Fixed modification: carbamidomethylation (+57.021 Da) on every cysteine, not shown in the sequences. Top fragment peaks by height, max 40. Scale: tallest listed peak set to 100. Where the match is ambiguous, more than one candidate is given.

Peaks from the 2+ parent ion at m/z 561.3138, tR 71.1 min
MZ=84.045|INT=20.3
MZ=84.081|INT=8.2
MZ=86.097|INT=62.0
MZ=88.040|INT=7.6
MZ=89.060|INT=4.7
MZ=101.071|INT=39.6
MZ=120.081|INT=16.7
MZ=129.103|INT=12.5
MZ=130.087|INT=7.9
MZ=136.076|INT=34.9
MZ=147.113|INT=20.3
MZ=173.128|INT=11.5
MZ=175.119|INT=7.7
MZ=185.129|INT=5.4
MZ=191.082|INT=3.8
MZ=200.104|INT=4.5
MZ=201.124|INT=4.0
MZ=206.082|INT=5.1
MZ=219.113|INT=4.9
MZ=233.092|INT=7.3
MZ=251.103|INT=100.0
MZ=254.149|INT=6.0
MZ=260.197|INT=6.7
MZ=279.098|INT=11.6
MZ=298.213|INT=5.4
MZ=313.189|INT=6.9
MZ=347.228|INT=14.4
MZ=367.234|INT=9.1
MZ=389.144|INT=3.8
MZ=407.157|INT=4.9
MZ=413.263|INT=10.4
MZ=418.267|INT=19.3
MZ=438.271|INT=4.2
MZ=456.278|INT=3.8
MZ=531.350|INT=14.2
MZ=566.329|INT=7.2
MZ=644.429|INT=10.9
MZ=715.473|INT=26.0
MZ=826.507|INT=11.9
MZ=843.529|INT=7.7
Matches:
1) DYQALLASIK	firm
Mass error: +0.2 ppm; Matched intensity: 86%; Bond coverage: 8 of 9; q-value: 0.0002; Measured neutral mass: 1120.613 Da; Residues whose order the peaks leave open: D1-Y2
Explained peaks:
- 147.113: y1
- 260.197: y2
- 347.228: y3
- 418.267: y4
- 531.350: y5
- 644.429: y6
- 715.473: y7
- 843.529: y8
- 279.098: b2
- 407.157: b3
- 129.103: y1-H2O
- 130.087: y1-NH3
- 826.507: y8-NH3
- 413.263: y8-H2O++
- 389.144: b3-H2O
- 88.040: a1
- 251.103: a2
- 173.128: internal SI-CO
- 185.129: internal AL
- 200.104: internal QA
- 201.124: internal SI
- 298.213: internal ALL
- 313.189: internal QAL
- 84.045: immonium Q-NH3
- 84.081: immonium K-NH3
- 86.097: immonium L/I
- 101.071: immonium Q
- 136.076: immonium Y

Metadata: The peptides result from digestion with trypsin. Fragmentation by HCD; spectra measured on Q Exactive.